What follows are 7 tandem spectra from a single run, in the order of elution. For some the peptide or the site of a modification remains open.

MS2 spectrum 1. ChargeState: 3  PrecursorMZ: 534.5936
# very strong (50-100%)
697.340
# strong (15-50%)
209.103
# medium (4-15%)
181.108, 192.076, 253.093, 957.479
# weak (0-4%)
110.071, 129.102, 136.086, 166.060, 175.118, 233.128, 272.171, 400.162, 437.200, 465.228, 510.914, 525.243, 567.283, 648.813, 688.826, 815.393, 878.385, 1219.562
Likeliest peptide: AHPYVRPTGADMMR, probability 0.90
Chemical formula: C68H108N22O19S2
Calculated mass: 1600.7603 Da
Share of listed intensity explained: 81%
Measured neutral mass: 1600.759 Da
Ion assignments: imm(H) = 110.071; y1 = 175.118; a2 = 181.108; b2 = 209.103; y3 = 437.200; y12 3+ = 465.228; y13 3+ = 510.914; y10 2+ = 567.283; b12 2+ = 648.813; y12-NH3 2+ = 688.826; y12 2+ = 697.340; y8 = 878.385

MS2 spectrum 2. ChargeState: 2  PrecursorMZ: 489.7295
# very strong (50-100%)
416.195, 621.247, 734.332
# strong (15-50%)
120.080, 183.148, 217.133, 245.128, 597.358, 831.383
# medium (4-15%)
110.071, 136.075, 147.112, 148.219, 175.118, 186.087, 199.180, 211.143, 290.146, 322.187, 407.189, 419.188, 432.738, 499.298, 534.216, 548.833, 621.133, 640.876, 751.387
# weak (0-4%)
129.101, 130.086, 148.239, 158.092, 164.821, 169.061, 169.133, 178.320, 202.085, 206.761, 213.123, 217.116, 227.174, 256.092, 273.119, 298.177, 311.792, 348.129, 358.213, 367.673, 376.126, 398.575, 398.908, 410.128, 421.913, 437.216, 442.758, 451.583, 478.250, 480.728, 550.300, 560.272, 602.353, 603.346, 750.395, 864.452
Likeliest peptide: FPLSDEDR, probability 0.99
Chemical formula: C42H63N11O16
Calculated mass: 977.4454 Da
Share of listed intensity explained: 68%
Measured neutral mass: 977.444 Da
Ion assignments: imm(F) = 120.080; y1-NH3 = 158.092; y1 = 175.118; internal PL-CO = 183.148; internal PL = 211.143; a2 = 217.133; b2 = 245.128; y2-NH3 = 273.119; y2 = 290.146; internal PLS = 298.177; b3 = 358.213; y6 2+ = 367.673; y7-H2O 2+ = 407.189; y7 2+ = 416.195; y3 = 419.188; p-H2O 2+ = 480.728; y4 = 534.216; b5 = 560.272; y5 = 621.247; y6 = 734.332; y7 = 831.383

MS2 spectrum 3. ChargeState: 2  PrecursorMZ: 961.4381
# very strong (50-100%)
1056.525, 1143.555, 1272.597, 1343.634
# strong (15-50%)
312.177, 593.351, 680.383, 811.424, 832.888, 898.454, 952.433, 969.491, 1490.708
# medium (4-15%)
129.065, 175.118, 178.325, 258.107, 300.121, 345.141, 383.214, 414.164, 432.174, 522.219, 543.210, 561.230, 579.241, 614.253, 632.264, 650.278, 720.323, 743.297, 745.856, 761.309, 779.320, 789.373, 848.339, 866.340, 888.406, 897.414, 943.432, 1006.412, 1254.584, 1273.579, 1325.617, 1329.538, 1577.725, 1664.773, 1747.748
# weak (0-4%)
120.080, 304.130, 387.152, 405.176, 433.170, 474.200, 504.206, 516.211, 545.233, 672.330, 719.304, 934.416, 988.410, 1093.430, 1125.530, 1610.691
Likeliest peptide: GAESSFAESSASMSPLAHR, probability 0.99
Chemical formula: C79H124N24O30S
Calculated mass: 1920.8636 Da
Share of listed intensity explained: 88%
Protein match: BY PROTMAP: gi|472581915|gb|EMS19623.1| kinesin family member 20/23 [Rhodosporidium toruloides NP11] gi|647394960|emb|CDR36196.1| RHTO0S01e16358g1_1 [Rhodosporidium toruloides] (FGENESH: predicted gene_1.748, A0A0K3C8F1)
Protein positions: 837-855
Measured neutral mass: 1920.862 Da
Ion assignments: imm(F) = 120.080; b2 = 129.065; y1 = 175.118; b3 = 258.107; y2 = 312.177; b4 = 345.141; y3 = 383.214; b5-H2O = 414.164; b5 = 432.174; b6-H2O = 561.230; b6 = 579.241; y5 = 593.351; b7-H2O = 632.264; b7 = 650.278; y6 = 680.383; y14 2+ = 745.856; b8-H2O = 761.309; b8 = 779.320; y15 2+ = 789.373; y7 = 811.424; y16 2+ = 832.888; b9-H2O = 848.339; y17-H2O 2+ = 888.406; y17 2+ = 897.414; y8 = 898.454; p-H2O 2+ = 952.433; y9 = 969.491; b11-H2O = 1006.412; y10 = 1056.525; b12-H2O = 1093.430; y11 = 1143.555; y12-H2O = 1254.584; y12 = 1272.597; y13-H2O = 1325.617; b14 = 1329.538; y13 = 1343.634; y14 = 1490.708; y15 = 1577.725; b17 = 1610.691; y16 = 1664.773; b18 = 1747.748

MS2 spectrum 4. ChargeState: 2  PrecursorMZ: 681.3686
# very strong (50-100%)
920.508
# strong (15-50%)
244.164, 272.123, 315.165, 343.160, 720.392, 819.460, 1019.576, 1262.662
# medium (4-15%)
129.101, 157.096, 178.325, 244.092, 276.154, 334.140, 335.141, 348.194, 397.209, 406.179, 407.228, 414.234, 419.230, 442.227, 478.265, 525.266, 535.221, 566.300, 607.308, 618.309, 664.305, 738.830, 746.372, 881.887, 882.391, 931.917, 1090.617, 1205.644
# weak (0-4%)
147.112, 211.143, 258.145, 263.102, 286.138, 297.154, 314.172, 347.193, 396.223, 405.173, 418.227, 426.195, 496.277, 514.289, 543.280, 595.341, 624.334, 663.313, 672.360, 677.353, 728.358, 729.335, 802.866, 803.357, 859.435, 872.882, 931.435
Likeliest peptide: VGDAVTVLEAYPK, probability 0.99
Chemical formula: C62H100N14O20
Calculated mass: 1360.7238 Da
Share of listed intensity explained: 69%
Measured neutral mass: 1360.723 Da
Ion assignments: a2 = 129.101; y1 = 147.112; b2 = 157.096; internal GDA = 244.092; y2 = 244.164; b3 = 272.123; internal DAV = 286.138; internal LEA = 314.172; a4 = 315.165; b4 = 343.160; y3 = 407.228; a5 = 414.234; b5 = 442.227; y4 = 478.265; b6-H2O = 525.266; b6 = 543.280; y5 = 607.308; b7-H2O = 624.334; p-H2O 2+ = 672.360; y6 = 720.392; y7 = 819.460; y8 = 920.508; y9 = 1019.576; y10 = 1090.617; y11 = 1205.644; y12 = 1262.662

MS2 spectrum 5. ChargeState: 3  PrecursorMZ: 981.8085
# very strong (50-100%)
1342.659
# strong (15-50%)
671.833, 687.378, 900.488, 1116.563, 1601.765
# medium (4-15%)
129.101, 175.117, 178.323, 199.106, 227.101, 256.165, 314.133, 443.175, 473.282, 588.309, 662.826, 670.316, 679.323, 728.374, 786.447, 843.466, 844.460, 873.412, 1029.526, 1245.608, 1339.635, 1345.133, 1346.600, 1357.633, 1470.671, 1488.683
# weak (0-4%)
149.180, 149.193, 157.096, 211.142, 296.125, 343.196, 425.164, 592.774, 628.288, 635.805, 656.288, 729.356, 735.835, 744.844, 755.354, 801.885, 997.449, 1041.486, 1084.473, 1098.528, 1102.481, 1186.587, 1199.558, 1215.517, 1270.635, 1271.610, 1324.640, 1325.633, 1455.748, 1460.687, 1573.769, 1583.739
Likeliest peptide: GVVSTEYHPAGTASMLPESEGGVVDNALR, probability 0.99
Chemical formula: C125H199N35O45S
Calculated mass: 2942.4080 Da
Share of listed intensity explained: 89%
Measured neutral mass: 2942.404 Da
Ion assignments: a2 = 129.101; b2 = 157.096; y1 = 175.117; internal PE-CO = 199.106; internal LP = 211.142; internal PE = 227.101; b3 = 256.165; internal PES-H2O = 296.125; internal PES = 314.133; b4 = 343.196; internal PESE = 443.175; y4 = 473.282; y5 = 588.309; b13 2+ = 635.805; y13-H2O 2+ = 662.826; b14-H2O 2+ = 670.316; y13 2+ = 671.833; b14 2+ = 679.323; y6 = 687.378; y14 2+ = 728.374; b15-H2O 2+ = 735.835; b15 2+ = 744.844; y7 = 786.447; y8 = 843.466; b8 = 873.412; y9 = 900.488; y10 = 1029.526; b10 = 1041.486; b11 = 1098.528; y11 = 1116.563; b12 = 1199.558; y12 = 1245.608; y13-H2O = 1324.640; y13-NH3 = 1325.633; b14-H2O = 1339.635; y13 = 1342.659; b14 = 1357.633; y14 = 1455.748; a15 = 1460.687; b15-H2O = 1470.671; b15 = 1488.683; a16 = 1573.769; b16-H2O = 1583.739; b16 = 1601.765

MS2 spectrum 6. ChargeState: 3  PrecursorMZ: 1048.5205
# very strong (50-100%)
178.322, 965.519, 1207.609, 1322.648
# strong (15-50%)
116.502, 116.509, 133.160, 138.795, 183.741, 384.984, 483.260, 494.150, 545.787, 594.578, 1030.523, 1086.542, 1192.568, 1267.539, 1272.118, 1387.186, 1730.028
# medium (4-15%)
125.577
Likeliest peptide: VASLETELETYRPASTDSDIPSSTLAPHR, probability 0.60
Measured neutral mass: 3142.540 Da
Ion assignments: y9 2+ = 483.260; y9 = 965.519; y20 2+ = 1086.542; y22 2+ = 1207.609; y23 2+ = 1272.118; y24 2+ = 1322.648; y25 2+ = 1387.186

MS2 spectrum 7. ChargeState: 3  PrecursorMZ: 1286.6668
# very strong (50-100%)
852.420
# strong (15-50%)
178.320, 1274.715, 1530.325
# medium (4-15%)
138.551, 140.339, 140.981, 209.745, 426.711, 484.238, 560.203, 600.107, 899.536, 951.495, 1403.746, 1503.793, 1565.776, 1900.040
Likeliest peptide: EELPTSAAPEPVRAPSAAPSAAPSAVEPLLVPPEPAADR, probability 0.60
Measured neutral mass: 3856.979 Da
Ion assignments: y8 2+ = 426.711; internal PSAVE = 484.238; y8 = 852.420; y9 = 951.495; y12 = 1274.715; y13 = 1403.746; b31 2+ = 1503.793; y31 2+ = 1530.325; y19 = 1900.040

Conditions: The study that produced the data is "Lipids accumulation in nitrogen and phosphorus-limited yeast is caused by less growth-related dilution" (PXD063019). Species listed for the study: Yarrowia lipolytica and Rhodotorula toruloides. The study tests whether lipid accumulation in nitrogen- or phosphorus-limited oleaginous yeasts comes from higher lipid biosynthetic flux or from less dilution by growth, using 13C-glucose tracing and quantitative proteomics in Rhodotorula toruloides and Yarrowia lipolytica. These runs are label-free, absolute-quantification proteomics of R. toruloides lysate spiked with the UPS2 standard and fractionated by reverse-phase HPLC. Sample details: strain: IFO0880; material: cells; method: label-free data-dependent acquisition, Orbitrap Fusion Lumos. The protease here was trypsin. The fragmentation method was HCD.